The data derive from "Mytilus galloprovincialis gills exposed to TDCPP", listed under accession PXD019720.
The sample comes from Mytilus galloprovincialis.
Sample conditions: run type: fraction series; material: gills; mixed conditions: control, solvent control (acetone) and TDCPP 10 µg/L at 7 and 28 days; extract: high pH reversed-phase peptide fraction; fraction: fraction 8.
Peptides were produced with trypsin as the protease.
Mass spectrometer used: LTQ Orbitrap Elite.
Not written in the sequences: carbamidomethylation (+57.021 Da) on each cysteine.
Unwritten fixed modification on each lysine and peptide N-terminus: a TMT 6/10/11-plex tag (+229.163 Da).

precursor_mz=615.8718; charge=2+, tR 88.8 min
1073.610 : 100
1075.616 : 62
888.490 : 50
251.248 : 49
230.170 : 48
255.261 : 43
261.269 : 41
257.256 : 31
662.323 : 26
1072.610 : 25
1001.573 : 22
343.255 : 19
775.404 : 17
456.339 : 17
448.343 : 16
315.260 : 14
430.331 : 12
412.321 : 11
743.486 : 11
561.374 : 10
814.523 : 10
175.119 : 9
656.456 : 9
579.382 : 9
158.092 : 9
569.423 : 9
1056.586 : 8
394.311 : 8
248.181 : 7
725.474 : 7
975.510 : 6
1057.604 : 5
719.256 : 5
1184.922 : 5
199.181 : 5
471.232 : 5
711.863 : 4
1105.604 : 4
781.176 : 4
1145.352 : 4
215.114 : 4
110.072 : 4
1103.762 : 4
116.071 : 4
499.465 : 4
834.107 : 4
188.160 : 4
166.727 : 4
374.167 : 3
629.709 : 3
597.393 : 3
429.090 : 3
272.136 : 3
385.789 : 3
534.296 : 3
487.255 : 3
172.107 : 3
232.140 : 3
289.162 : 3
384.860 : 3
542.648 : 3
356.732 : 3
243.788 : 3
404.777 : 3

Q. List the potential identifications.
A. ILISSAQGGR
Assignment confidence: very high

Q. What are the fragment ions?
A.
888.49 y9
230.17 tag ion
662.32 y7
343.26 b1
775.40 y8
456.34 b2
315.26 a1
743.49 b5
814.52 b6
175.12 y1
656.46 b4
158.09 y1-NH3
569.42 b3
725.47 b5-H2O
471.23 y5-NH3
215.11 y2-NH3
374.17 SSAQ internal
272.14 y3-NH3
232.14 y2
289.16 y3

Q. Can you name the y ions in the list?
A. y1, y2, y3, y7, y8 and y9.

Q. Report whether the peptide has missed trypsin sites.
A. Missed cleavages: none.